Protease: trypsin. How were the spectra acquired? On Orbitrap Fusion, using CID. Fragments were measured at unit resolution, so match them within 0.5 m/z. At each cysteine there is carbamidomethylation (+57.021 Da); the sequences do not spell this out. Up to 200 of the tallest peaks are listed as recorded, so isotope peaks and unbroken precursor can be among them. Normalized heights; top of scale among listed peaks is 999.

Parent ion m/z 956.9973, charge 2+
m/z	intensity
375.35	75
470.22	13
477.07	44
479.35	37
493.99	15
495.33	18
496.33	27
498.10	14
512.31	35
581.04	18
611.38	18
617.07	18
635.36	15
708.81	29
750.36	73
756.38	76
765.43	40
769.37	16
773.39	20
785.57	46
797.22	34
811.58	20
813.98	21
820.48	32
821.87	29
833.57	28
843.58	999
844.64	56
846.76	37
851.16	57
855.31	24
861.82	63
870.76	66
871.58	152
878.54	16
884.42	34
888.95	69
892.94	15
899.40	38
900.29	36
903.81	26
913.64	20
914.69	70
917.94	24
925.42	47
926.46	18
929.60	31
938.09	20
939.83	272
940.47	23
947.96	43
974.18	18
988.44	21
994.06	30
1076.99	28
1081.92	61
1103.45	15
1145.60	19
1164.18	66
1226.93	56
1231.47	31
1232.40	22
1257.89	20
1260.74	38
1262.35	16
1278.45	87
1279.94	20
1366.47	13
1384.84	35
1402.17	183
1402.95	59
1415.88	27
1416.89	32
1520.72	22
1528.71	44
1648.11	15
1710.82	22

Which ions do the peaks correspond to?
375.35 [y4], 512.31 [y5], 611.38 [y6], 811.58 [y8], 925.42 [y9], 1278.45 [y12], 1528.71 [y14], 750.36 [b7], 988.44 [b9], 833.57 [b8-H2O], 1520.72 [b14-H2O], 947.96 [p-H2O++], 926.46 [y9 iso1]

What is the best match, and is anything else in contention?
1. GDVILHDTHNSLVHGNGK [near certain, 99%]

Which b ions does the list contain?
b7 and b9.

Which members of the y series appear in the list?
y4, y5, y6, y8, y9, y12 and y14.

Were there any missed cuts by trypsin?
Missed sites: 0.